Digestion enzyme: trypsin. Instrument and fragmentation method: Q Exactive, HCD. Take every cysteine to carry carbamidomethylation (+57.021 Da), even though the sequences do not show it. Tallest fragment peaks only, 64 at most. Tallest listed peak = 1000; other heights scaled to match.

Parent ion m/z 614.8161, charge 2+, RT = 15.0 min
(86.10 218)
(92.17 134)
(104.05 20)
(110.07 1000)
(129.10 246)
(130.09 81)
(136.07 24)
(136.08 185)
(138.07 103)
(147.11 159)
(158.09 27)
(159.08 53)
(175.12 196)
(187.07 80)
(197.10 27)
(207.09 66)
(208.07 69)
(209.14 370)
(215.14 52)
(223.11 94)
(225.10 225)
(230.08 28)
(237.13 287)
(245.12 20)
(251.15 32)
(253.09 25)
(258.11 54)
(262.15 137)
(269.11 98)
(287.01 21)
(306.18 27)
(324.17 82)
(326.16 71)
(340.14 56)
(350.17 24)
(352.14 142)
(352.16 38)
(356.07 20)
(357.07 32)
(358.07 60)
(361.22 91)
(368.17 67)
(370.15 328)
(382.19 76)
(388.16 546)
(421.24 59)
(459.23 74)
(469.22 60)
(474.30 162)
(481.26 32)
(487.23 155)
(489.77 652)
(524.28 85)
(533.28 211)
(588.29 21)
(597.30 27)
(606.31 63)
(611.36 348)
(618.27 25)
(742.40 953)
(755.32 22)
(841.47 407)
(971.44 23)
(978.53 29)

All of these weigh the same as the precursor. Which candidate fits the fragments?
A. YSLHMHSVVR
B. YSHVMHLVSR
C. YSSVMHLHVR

B: YSHVMHLVSR.

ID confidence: near certain
Peak labels:
mz,ion
175.12,y1 +R
262.15,y2 +S
361.22,y3 +V
474.30,y4 +L
611.36,y5 +H
306.18,y5^2+
742.40,y6 +M
841.47,y7 +V
421.24,y7^2+
978.53,y8 +H
489.77,y8^2+
533.28,y9^2+ +S
388.16,b3 +YSH
487.23,b4 +V
618.27,b5 +M
755.32,b6 +H
158.09,y1-NH3
245.12,y2-NH3
481.26,y8-NH3^2+
524.28,y9-H2O^2+
370.15,b3-H2O
469.22,b4-H2O
223.11,a2
459.23,a4
197.10,internal-SH-CO
207.09,internal-SH-H2O
209.14,internal-HV-CO
225.10,internal-SH
237.13,internal-HV
251.15,internal-HL
269.11,internal-MH
324.17,internal-SHV
368.17,internal-HVM
382.19,internal-MHL
86.10,L/I immonium
104.05,M immonium
110.07,H immonium
136.08,Y immonium